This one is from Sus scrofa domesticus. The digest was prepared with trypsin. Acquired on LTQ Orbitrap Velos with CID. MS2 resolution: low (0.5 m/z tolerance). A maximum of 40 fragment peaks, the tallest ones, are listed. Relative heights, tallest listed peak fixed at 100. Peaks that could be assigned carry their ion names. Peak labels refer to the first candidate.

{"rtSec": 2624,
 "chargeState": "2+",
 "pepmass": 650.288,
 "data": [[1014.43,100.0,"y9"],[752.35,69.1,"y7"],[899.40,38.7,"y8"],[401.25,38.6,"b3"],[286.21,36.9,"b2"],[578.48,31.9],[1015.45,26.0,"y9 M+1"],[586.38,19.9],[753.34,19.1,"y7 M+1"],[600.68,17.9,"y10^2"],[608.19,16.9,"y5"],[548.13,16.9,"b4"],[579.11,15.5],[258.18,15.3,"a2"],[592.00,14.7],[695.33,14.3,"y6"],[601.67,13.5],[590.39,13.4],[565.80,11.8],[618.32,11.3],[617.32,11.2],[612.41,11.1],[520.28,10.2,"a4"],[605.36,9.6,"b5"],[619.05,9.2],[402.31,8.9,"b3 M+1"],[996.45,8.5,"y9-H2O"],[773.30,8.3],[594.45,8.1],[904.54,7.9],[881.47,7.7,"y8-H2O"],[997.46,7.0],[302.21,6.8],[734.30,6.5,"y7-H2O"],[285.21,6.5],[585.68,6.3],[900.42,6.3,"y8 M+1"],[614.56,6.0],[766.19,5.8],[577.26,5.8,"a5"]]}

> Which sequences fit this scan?
VWDFGSGQEM(+15.99)K (confidence 99%)

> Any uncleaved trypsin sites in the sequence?
There are none.

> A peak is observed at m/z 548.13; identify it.
The signal at m/z 548.13 corresponds to b4, namely the first 4 residues (VWDF), charge 1+.